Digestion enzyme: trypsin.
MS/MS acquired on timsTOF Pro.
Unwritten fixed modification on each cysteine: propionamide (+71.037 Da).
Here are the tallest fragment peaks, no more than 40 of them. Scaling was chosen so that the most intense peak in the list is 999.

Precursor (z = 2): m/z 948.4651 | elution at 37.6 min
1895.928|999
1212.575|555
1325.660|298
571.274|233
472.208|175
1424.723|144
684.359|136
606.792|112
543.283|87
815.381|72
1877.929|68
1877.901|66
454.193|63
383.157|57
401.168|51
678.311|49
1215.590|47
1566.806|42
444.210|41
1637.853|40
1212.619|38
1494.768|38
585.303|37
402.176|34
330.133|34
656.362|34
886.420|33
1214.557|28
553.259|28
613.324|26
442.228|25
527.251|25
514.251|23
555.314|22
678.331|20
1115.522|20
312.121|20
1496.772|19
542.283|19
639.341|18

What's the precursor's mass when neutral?
(m/z − 1.00728) × 2 = 1894.916 Da.

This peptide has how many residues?
A total of 18 residues.

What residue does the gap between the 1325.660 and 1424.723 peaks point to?
Subtraction gives 99.063, which matches the residue mass of valine (V) (99.068).

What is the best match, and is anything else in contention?
EEAAAVLPQTAHSTSPMR
Probability: 0.99
Other contenders: -

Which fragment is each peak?
b3-H2O (312.121); b3 (330.133); b4-H2O (383.157); b4 (401.168); a5 (444.210); b5-H2O (454.193); b5 (472.208); b6-H2O (553.259); b6 (571.274); y11^2 (606.792); a7 (656.362); y6 (678.331); b7 (684.359); y7 (815.381); y8 (886.420); y10 (1115.522); y11 (1212.575); y12 (1325.660); y13 (1424.723); y15 (1566.806); y16 (1637.853); p (1895.928)